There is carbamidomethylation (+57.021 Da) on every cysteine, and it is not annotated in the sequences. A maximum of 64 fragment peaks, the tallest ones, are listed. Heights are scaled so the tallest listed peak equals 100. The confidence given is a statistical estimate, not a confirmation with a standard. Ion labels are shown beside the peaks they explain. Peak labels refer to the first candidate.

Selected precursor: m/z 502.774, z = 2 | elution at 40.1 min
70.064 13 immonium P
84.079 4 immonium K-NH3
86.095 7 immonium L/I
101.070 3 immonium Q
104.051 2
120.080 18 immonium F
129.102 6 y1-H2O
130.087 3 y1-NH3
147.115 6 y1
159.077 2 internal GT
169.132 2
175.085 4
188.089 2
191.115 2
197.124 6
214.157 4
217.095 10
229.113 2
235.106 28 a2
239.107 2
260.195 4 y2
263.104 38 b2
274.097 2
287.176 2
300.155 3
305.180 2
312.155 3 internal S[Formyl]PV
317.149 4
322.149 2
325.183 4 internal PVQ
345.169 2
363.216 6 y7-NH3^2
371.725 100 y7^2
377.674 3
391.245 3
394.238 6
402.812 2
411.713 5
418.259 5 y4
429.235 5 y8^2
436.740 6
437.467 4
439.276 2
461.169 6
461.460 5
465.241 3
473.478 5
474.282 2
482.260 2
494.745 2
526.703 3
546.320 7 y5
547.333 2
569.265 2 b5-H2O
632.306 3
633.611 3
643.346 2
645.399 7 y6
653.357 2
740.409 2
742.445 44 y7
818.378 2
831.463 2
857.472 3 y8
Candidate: FS[Formyl]PVQGTLK
Chance of being right: 0.85
Alternatives: nothing close
Modifications: formylation on S2
Explained intensity: 71%
Cleavages seen: 7 of 8
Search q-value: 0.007
Precursor neutral mass: 1003.533 Da

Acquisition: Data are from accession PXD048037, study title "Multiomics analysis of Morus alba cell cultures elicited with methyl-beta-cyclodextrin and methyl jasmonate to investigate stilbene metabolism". This sample is of Morus alba origin. Lyophilized cells washed, phenol protein extraction, methanol/ammonium acetate precipitation, trypsin digestion, C18 cleanup; Agilent 1290 UHPLC with AdvanceBio Peptide mapping column, 3-40% ACN gradient, 6550 iFunnel Q-TOF, Auto MS/MS top 20, label-free. The sample: material: suspension culture cells; extract: total protein, phenol extraction, tryptic digest; time: 24 h. Proteins were digested with trypsin. Note that the data were acquired on 6550 iFunnel Q-TOF LC/MS with CID fragmentation.